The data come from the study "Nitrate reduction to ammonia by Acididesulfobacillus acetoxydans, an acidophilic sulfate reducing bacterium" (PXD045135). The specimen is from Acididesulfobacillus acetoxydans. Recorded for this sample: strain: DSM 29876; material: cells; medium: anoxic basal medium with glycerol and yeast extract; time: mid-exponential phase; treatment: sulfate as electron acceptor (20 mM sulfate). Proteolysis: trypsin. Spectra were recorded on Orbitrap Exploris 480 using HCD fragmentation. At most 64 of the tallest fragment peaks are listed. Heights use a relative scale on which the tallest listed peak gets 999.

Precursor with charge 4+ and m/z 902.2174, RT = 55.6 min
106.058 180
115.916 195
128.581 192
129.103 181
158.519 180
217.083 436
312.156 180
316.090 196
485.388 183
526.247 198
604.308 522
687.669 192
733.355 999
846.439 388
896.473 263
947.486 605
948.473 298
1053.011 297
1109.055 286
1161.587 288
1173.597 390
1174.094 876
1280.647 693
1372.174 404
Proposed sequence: SEISDVYAREILDSRGNPTIEVDVTLEDGSLGR
Match confidence: probable, 90%
Modified residues: none
Precursor error: +15.2 ppm
Cleavages seen: 9 of 32
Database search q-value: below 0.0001
Observed mass: 3604.840 Da
Stretches of unproven order: S1-E2, I3-I20, D28-R33
Explained peaks: y6 604.308, y7 733.355, y8 846.439, y9 947.486, y11 1161.587, b2 217.083, b20++ 1109.055, b21++ 1173.597, b23++ 1280.647, b3-H2O 312.156, b25-NH3++ 1372.174, b21++ isotope 1174.094